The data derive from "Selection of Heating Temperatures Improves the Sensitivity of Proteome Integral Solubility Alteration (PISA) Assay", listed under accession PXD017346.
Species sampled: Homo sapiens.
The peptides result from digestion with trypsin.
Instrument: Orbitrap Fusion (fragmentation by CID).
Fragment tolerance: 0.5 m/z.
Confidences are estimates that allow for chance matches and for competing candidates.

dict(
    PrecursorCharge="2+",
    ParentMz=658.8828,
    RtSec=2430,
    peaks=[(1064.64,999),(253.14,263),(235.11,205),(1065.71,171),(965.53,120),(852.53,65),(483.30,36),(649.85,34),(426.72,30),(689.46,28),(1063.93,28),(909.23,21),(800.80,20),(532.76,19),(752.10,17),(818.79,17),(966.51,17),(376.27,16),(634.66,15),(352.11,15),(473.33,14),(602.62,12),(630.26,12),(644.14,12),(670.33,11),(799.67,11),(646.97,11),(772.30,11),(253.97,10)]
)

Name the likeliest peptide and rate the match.
1. [+229.1629]-IFAQYLVPH | confident

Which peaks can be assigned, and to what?
y2-H2O = 235.11, y2 = 253.14, p-H2O^2 = 649.85, b4 = 689.46, b5 = 852.53, b6 = 965.53, b6 iso1 = 966.51, b7 = 1064.64, b7 iso1 = 1065.71

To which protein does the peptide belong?
Sister chromatid cohesion protein PDS5 homolog A (PDS5A, Q29RF7), residues 468 to 476.